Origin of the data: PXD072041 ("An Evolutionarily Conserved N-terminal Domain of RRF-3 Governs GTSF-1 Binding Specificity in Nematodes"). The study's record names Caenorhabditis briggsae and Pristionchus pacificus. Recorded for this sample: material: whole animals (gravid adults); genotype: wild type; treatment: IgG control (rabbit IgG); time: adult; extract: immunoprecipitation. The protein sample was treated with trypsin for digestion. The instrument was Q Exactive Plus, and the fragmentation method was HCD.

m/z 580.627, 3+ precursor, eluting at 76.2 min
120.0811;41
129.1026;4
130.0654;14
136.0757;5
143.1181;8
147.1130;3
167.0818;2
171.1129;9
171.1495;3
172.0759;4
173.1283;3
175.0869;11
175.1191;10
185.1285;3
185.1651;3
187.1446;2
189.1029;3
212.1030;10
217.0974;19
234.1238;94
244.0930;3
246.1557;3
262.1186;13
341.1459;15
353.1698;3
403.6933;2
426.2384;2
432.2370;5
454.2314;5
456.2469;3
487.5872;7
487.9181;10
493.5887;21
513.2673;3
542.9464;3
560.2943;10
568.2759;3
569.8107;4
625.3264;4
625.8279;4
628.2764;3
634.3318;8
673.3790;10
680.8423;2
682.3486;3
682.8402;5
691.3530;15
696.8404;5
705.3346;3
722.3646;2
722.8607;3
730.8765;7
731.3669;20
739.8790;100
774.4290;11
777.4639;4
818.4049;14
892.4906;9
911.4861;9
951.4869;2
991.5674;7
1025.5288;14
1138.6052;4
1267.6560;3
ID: NFPNEINHTIQWAR
Conf.: 0.99
Modifications: none; Formula: C78H114N24O22; Calculated mass: 1738.8540 Da; Explained intensity: 72%; Backbone bonds with an ion: 12 of 13; Protein's organism: Pristionchus pacificus; Order taken from the database: N1-F2
Assignments: 120.0811: Imm-F | 175.1191: y1 | 212.1030: int. PN | 234.1238: a2 | 244.0930: int. NE | 246.1557: y2 | 262.1186: b2 | 341.1459: int. PNE | 432.2370: y3 | 454.2314: int. PNEI | 456.2469: y7^2+ | 493.5887: y12^3+ | 513.2673: y8^2+ | 560.2943: y4 | 568.2759: int. PNEIN | 569.8107: y9^2+ | 625.3264: y10-H2O^2+ | 625.8279: y10-H2O^2+ isotope | 634.3318: y10^2+ | 673.3790: y5 | 682.3486: y11-H2O^2+ | 682.8402: y11-NH3^2+ | 691.3530: y11^2+ | 705.3346: int. PNEINH | 730.8765: y12-H2O^2+ | 731.3669: y12-NH3^2+ | 739.8790: y12^2+ | 774.4290: y6 | 911.4861: y7 | 1025.5288: y8 | 1138.6052: y9 | 1267.6560: y10